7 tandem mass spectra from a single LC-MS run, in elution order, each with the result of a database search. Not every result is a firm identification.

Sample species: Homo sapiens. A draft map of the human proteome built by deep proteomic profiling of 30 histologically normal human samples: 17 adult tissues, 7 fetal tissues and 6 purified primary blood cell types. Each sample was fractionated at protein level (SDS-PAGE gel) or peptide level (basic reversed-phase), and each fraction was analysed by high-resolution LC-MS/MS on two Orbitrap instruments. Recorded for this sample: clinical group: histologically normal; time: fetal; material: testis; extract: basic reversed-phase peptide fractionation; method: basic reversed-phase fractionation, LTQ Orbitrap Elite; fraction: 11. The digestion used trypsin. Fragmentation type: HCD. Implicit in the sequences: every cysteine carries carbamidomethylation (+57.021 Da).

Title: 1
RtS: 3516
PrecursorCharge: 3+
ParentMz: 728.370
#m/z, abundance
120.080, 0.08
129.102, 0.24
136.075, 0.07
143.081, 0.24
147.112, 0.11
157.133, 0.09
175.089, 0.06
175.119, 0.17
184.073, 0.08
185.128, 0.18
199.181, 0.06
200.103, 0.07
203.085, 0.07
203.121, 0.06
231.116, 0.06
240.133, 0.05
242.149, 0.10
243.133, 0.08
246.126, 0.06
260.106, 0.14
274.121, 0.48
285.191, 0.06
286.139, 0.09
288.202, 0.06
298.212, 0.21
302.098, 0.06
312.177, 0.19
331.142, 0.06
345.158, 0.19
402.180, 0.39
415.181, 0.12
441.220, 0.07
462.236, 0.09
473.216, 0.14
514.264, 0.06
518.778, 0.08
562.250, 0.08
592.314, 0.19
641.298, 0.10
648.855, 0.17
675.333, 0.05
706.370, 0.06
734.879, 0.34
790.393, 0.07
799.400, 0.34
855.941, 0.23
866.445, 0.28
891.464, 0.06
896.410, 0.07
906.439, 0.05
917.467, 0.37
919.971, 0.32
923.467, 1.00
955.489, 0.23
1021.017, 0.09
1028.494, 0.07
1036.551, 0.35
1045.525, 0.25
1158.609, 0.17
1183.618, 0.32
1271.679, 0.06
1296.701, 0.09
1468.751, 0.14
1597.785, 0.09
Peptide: [+43.0058]-VMAGALEGDIFIGPKAEEHR
Reliability: 65%
Alternatives: [+43.0058]-VMAGALEGDLFIGPKAEEHR (35%)
Leucine and isoleucine cannot be told apart here.
Observed mass: 2182.088 Da
Fragment matches (best match): 923.467 = y(8)+; 274.121 = b(2)+; 402.180 = b(4)+; 1036.551 = y(9)+; 734.879 = y(13)++; 799.400 = y(14)++; 919.971 = y(17)++; 1183.618 = y(10)+; 866.445 = y(7)+; 143.081 = b(1)+; 955.489 = y(18)++; 855.941 = y(15)++; 345.158 = b(3)+; 592.314 = y(10)++; 312.177 = y(2)+; 185.128 = int. AL; 648.855 = y(11)++; 175.119 = y(1)+; 473.216 = b(5)+; 260.106 = int. MAG; 1468.751 = y(13)+; 415.181 = int. LEGD; 641.298 = y(5)+; 242.149 = int. GAL; 157.133 = int. AL-CO; 1021.017 = y(19)++; 286.139 = int. GDI; 462.236 = y(8)++; 1597.785 = y(14)+; 1296.701 = y(11)+; 120.080 = Imm-F; 243.133 = int. LE; 518.778 = y(9)++; 200.103 = int. AGA; 790.393 = y(14)-H2O++; 203.085 = int. MA; 441.220 = y(3)+; 706.370 = y(12)++; 175.089 = int. MA-CO; 891.464 = y(16)++; 302.098 = int. EGD; 331.142 = int. MAGA; 246.126 = a(2)+; 906.439 = y(8)-NH3+

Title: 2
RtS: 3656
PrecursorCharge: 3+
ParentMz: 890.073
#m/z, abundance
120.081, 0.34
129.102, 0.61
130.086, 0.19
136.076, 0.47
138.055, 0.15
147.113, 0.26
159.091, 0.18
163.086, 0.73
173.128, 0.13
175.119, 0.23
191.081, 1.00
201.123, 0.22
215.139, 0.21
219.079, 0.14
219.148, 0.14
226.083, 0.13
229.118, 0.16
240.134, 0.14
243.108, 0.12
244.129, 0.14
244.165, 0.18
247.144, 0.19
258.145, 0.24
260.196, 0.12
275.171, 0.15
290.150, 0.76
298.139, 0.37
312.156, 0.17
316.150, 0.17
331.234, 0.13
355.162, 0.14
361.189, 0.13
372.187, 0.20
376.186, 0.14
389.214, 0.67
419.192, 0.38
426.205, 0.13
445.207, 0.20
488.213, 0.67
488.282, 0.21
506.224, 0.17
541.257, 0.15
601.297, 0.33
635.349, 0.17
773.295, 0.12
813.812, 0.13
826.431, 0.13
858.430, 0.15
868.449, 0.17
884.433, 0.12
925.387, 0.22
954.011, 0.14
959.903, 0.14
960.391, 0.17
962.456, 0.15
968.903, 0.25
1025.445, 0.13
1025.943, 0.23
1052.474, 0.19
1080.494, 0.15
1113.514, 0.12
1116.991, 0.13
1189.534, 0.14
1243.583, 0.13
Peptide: [+43.0058]-FVESILSNNTTDDHCQEFVNQK
Reliability: 99%
Theoretical neutral mass: 2667.1871 Da
Intensity explained: 70%
Organism: Homo sapiens
Observed mass: 2667.197 Da
Order not fixed by the main ion series: N8-D13, C15-E17
Fragment matches: 191.081 = b(1)+; 290.150 = b(2)+; 163.086 = a(1)+; 488.213 = b(4)-H2O+; 389.214 = y(3)+; 129.102 = y(1)-H2O+; 419.192 = b(3)+; 298.139 = int. VES-H2O; 120.081 = Imm-F; 601.297 = b(5)-H2O+; 147.113 = y(1)+; 968.903 = y(16)++; 258.145 = y(2)-NH3+; 1025.943 = y(17)++ iso1; 201.123 = int. SI; 925.387 = y(15)++; 488.282 = y(4)+; 372.187 = y(3)-NH3+; 1052.474 = y(8)+; 247.144 = int. FV; 130.086 = y(1)-NH3+; 506.224 = b(4)+; 960.391 = y(16)-NH3++; 316.150 = int. VES; 635.349 = y(5)+; 229.118 = int. VE; 275.171 = y(2)+; 959.903 = y(16)-H2O++; 1189.534 = y(9)+; 219.148 = int. FV-CO; 376.186 = int. EFV; 173.128 = int. SI-CO; 1025.445 = y(17)++; 361.189 = int. FVN; 1116.991 = y(19)-NH3++; 243.108 = int. NQ

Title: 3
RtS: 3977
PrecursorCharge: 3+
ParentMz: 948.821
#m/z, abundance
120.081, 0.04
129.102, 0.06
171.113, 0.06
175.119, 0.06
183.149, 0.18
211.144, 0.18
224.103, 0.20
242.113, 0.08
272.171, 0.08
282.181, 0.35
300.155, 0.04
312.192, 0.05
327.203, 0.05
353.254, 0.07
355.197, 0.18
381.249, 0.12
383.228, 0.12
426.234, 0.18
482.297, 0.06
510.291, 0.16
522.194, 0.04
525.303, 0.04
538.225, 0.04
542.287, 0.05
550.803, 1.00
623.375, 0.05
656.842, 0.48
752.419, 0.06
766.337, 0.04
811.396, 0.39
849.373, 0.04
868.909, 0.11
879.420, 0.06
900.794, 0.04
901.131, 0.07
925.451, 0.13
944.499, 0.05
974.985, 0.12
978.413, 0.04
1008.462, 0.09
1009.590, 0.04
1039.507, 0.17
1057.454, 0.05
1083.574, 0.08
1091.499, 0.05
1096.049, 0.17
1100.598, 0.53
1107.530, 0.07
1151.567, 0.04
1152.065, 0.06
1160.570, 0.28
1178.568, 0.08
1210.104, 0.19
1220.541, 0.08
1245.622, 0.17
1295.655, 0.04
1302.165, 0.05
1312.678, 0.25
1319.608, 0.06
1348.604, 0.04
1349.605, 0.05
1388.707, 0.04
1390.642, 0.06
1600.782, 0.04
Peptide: [+43.0058]-TPLAVELEVLDGHDPDPGRLLCQTR
Reliability: 99%
Theoretical neutral mass: 2843.4236 Da
Intensity explained: 80%
Organism: Homo sapiens
Observed mass: 2843.441 Da
Order not fixed by the main ion series: G12-D14, P15-D16, P17-T24
Fragment matches: 550.803 = y(9)++; 1100.598 = y(9)+; 656.842 = y(11)++; 811.396 = y(14)++; 282.181 = int. PLA; 1160.570 = y(20)++; 1312.678 = y(11)+; 224.103 = b(2)-H2O+; 1210.104 = y(21)++; 355.197 = b(3)+; 426.234 = b(4)+; 183.149 = int. PL-CO; 211.144 = int. PL; 1039.507 = y(18)++; 1096.049 = y(19)++; 1245.622 = y(22)++; 510.291 = int. PLAVE; 925.451 = y(16)++; 974.985 = y(17)++; 381.249 = int. PLAV; 868.909 = y(15)++; 1083.574 = y(9)-NH3+; 242.113 = b(2)+; 901.131 = y(24)+++ iso1; 171.113 = int. AV; 1152.065 = y(20)-NH3++; 175.119 = y(1)+; 1302.165 = y(23)++; 623.375 = int. PLAVEL; 327.203 = a(3)+; 542.287 = y(9)-NH3++; 525.303 = b(5)+; 1151.567 = y(20)-H2O++; 300.155 = int. AVE; 900.794 = y(24)+++; 1295.655 = y(11)-NH3+

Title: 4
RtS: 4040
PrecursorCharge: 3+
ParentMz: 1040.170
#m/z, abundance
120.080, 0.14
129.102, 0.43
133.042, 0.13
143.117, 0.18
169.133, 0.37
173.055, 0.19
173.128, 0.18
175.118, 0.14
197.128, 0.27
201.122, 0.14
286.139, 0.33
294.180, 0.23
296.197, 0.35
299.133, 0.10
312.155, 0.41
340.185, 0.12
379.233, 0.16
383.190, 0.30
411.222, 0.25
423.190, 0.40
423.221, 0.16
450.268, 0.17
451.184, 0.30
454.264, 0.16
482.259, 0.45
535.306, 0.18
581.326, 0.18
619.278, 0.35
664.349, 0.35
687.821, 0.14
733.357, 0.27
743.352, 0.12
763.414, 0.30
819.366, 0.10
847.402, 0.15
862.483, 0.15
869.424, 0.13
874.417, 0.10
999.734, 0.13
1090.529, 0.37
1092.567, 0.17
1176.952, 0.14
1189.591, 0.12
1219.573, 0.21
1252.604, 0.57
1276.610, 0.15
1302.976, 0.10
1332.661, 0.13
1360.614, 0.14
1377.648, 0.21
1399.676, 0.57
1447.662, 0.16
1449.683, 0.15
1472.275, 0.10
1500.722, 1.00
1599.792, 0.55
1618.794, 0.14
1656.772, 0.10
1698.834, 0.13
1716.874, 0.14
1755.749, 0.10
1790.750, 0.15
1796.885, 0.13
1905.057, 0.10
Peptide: [+42.0106]-M[+15.9949]YSEIDIKVADPVVTFCETVVETSSLK
Reliability: 90%
Theoretical neutral mass: 3117.5138 Da
Intensity explained: 47%
Organism: Homo sapiens
Observed mass: 3117.488 Da
Order not fixed by the main ion series: M1-P12, E18-T19, T23-K27
Fragment matches: 1500.722 = y(13)+; 1399.676 = y(12)+; 1252.604 = y(11)+; 1599.792 = y(14)+; 129.102 = y(1)-H2O+; 312.155 = int. DPV; 664.349 = y(6)+; 296.197 = int. PVV; 286.139 = int. VAD; 383.190 = int. VADP; 763.414 = y(7)+; 411.222 = int. DPVV; 1219.573 = b(21)-NH3++; 1377.648 = b(24)-H2O++; 535.306 = y(5)+; 1092.567 = y(10)+; 862.483 = y(8)+; 120.080 = Imm-F; 1618.794 = b(14)+; 133.042 = Imm-C(cam); 1698.834 = y(15)+

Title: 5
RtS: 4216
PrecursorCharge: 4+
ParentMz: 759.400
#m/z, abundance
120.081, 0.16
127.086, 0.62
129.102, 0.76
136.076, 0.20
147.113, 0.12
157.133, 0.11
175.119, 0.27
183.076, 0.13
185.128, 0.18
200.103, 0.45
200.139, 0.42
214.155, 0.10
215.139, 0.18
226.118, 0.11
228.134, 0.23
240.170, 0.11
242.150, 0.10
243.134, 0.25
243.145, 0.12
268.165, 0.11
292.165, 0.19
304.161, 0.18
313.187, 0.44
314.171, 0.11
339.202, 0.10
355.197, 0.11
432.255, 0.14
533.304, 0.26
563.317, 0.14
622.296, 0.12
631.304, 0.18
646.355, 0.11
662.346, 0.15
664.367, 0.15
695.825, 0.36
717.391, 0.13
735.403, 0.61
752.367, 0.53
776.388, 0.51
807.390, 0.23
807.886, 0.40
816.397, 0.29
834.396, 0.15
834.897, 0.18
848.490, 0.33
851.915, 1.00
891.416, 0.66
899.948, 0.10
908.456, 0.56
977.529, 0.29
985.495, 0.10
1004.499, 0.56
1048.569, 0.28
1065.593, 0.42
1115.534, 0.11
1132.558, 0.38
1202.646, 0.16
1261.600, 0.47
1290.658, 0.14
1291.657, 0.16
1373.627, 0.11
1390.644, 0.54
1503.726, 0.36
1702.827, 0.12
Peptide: YKASITALEAK[+43.0058]IAQLEEQLDNETKER
Reliability: 99%
Theoretical neutral mass: 3033.5619 Da
Intensity explained: 79%
Organism: Homo sapiens
Observed mass: 3033.571 Da
Order not fixed by the main ion series: Y1-K2, A3-I5
Fragment matches: 851.915 = y(14)++; 891.416 = y(7)+; 735.403 = b(7)+; 1004.499 = y(8)+; 908.456 = y(15)++; 1390.644 = y(11)+; 752.367 = y(12)++; 776.388 = y(6)+; 1261.600 = y(10)+; 200.103 = int. AQ; 313.187 = int. IAQ; 200.139 = int. KA; 807.886 = y(13)-NH3++; 1132.558 = y(9)+; 695.825 = y(11)++; 1503.726 = y(12)+; 848.490 = b(8)+; 977.529 = b(9)+; 816.397 = y(13)++; 1048.569 = b(10)+; 175.119 = y(1)+; 533.304 = y(4)+; 243.134 = int. LE; 807.390 = y(13)-H2O++; 136.076 = Imm-Y; 292.165 = b(2)+; 631.304 = y(10)++; 215.139 = int. IT; 185.128 = int. AL; 304.161 = y(2)+; 1202.646 = b(11)-NH3+; 664.367 = b(6)+; 662.346 = y(5)+; 563.317 = b(5)+; 432.255 = y(3)+; 717.391 = b(7)-H2O+; 622.296 = y(10)-H2O++; 243.145 = int. AK[+43.0058]; 1702.827 = y(14)+; 157.133 = int. AL-CO; 1115.534 = y(9)-NH3+; 314.171 = int. ALE; 1373.627 = y(11)-NH3+; 646.355 = b(6)-H2O+; 899.948 = y(15)-NH3++; 985.495 = y(16)-NH3++; 214.155 = int. QL-CO; 242.150 = int. QL

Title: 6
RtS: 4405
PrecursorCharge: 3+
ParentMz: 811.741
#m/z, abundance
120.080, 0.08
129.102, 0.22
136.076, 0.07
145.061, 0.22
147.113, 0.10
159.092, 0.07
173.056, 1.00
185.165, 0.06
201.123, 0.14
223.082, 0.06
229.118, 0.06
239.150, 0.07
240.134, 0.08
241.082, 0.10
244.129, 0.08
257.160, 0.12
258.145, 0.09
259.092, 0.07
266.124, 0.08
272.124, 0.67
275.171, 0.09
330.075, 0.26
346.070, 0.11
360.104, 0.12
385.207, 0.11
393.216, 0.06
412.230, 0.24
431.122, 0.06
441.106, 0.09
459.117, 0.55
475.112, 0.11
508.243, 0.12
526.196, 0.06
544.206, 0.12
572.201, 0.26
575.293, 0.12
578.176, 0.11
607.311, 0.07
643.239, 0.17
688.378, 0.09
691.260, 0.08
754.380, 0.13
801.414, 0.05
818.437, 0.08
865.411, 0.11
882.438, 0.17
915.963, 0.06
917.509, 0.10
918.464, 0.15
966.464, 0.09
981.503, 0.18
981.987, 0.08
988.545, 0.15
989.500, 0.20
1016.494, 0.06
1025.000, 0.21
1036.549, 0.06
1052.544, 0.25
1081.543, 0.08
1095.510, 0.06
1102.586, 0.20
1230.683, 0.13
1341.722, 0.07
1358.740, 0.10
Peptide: [+43.0058]-EVLSMDDEIQKLATELYHQK
Reliability: 99%
Theoretical neutral mass: 2432.1893 Da
Intensity explained: 52%
Organism: Homo sapiens
Observed mass: 2432.201 Da
Order not fixed by the main ion series: S4-M5, D6-I9, T14-E15
Fragment matches: 173.056 = b(1)+; 272.124 = b(2)+; 412.230 = y(3)+; 145.061 = a(1)+; 129.102 = y(1)-H2O+; 1025.000 = y(17)++; 989.500 = y(8)+; 1102.586 = y(9)+; 918.464 = y(7)+; 201.123 = int. LS; 1230.683 = y(10)+; 575.293 = y(4)+; 257.160 = y(2)-H2O+; 360.104 = int. DDE; 385.207 = b(3)+; 1358.740 = y(11)+; 147.113 = y(1)+; 275.171 = y(2)+; 258.145 = y(2)-NH3+; 688.378 = y(5)+; 244.129 = a(2)+; 266.124 = int. HQ; 1081.543 = y(18)++; 136.076 = Imm-Y; 1341.722 = y(11)-NH3+; 915.963 = y(15)++; 1016.494 = y(17)-NH3++

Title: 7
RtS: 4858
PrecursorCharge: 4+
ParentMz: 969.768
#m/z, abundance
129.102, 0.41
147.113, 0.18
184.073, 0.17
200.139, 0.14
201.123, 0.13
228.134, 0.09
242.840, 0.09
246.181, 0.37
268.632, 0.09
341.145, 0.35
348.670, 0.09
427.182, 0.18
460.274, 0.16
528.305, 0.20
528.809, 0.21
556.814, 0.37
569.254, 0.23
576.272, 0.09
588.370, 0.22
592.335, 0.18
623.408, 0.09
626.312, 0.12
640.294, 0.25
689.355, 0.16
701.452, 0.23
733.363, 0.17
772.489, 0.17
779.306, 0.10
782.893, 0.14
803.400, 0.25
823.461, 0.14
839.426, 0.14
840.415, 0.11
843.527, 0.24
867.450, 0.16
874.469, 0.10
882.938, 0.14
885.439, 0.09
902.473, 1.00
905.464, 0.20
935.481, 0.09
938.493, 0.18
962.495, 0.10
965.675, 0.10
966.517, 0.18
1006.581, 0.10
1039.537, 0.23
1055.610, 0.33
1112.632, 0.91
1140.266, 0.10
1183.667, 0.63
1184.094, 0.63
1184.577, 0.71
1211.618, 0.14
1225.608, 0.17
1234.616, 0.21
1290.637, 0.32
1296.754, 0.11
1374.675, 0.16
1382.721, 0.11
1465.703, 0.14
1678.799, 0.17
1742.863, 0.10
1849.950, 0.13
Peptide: KQGFDLNVPGGEIDASLKAPDVDVNIAGPDAALKVDVK
Reliability: 90%
Theoretical neutral mass: 3875.0316 Da
Intensity explained: 67%
Organism: Homo sapiens
Observed mass: 3875.043 Da
Order not fixed by the main ion series: K1-D5, P9-K18, A19-D23, V24-N25, P29-D30, V35-D36
Fragment matches: 902.473 = b(8)+; 1112.632 = y(11)+; 1184.094 = b(23)++; 1183.667 = y(12)+; 129.102 = y(1)-H2O+; 556.814 = y(11)++; 246.181 = y(2)+; 341.145 = int. PGGE; 1055.610 = y(10)+; 1290.637 = b(25)++; 640.294 = int. PDVDVN; 803.400 = b(7)+; 843.527 = y(8)+; 701.452 = y(6)+; 1039.537 = b(10)-NH3+; 569.254 = int. PGGEID; 588.370 = y(5)+; 528.809 = y(10)++ iso1; 528.305 = y(10)++; 427.182 = int. PDVD; 592.335 = y(12)++; 147.113 = y(1)+; 772.489 = y(7)+; 689.355 = b(6)+; 460.274 = y(4)+; 200.139 = int. KA; 201.123 = int. SL; 1382.721 = b(27)++; 1296.754 = y(13)+; 874.469 = a(8)+; 962.495 = b(19)-NH3++; 935.481 = b(18)++; 228.134 = int. LN; 885.439 = b(8)-NH3+; 576.272 = b(5)+